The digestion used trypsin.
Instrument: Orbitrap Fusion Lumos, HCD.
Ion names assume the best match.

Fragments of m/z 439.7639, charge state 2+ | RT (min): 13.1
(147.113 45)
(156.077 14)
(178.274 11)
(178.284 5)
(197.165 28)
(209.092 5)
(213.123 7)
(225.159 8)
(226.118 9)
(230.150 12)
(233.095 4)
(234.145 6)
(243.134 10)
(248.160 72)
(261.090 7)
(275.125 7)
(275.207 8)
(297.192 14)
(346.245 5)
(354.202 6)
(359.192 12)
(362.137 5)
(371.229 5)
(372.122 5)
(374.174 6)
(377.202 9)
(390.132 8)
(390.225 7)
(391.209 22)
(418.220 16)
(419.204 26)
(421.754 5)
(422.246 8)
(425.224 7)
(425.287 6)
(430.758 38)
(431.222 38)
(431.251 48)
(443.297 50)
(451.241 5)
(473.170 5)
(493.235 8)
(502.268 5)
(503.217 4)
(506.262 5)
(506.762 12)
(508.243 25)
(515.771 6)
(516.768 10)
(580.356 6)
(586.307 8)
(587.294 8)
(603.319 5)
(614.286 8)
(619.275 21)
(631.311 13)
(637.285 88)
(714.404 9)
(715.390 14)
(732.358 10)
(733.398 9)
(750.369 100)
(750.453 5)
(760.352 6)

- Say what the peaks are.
  147.11	y1
275.21	y2
297.19	int(PAK)
346.25	y3
418.22	b4-H2O
419.20	b4-NH3
425.29	y4-H2O
430.76	parent-H2O++
431.25	parent-NH3++
443.30	y4
580.36	y5
586.31	b6-H2O
587.29	b6-NH3
714.40	b7-H2O
715.39	b7-NH3

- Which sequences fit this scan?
  QGIHPAKK
Estimated confidence: 99%

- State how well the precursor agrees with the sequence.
  Compared with the calculated m/z (439.7640), the error amounts to -0.2 ppm.

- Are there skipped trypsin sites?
  Number missed: 1, directly after K7.

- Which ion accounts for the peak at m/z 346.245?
  m/z 346.245 is due to y3, that is, the last 3 residues (AKK), charge 1+.

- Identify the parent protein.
  RNA-binding protein 33 (RBM33, Q96EV2, Homo sapiens), residues 1055 to 1062 (shared; other genes: 1).